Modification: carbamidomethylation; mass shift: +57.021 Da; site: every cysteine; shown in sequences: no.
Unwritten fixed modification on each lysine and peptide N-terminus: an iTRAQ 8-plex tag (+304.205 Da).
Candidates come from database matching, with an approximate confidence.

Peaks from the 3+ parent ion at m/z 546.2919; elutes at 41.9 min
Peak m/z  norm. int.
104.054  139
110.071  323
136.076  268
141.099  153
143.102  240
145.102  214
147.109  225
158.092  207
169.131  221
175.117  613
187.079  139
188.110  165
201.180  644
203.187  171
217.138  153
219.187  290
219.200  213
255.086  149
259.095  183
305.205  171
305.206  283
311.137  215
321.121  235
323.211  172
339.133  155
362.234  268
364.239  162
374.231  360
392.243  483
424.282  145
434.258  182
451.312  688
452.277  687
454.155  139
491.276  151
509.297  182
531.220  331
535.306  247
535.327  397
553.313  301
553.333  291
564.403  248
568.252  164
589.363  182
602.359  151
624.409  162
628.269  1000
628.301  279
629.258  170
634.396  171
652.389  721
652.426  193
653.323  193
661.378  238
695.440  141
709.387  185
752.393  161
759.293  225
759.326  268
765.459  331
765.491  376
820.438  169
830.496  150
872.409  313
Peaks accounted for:
mz,ion
175.12,y1 +R
531.22,y5
628.27,y6 +P
872.41,y8 +LM
452.28,b1 +F
553.33,b2 +T
652.39,b3 +V
765.49,b4 +L
158.09,y1-NH3
535.33,b2-H2O
634.40,b3-H2O
424.28,a1
624.41,a3
339.13,internal-PN[Ammonia-loss]GS
104.05,imm. M
Proposed sequence: FTVLLMPN[Ammonia-loss]GSDR
Confidence: 0.70
Neutral mass: 1635.854 Da

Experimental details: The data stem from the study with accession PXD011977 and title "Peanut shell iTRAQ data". This sample is of Arachis hypogaea origin. Sample details: run type: fraction series; material: shell; extract: high-pH reversed-phase peptide fraction; itraq channels: mixed treatment conditions. The protein sample was treated with trypsin for digestion. Instrument for these spectra: TripleTOF 5600.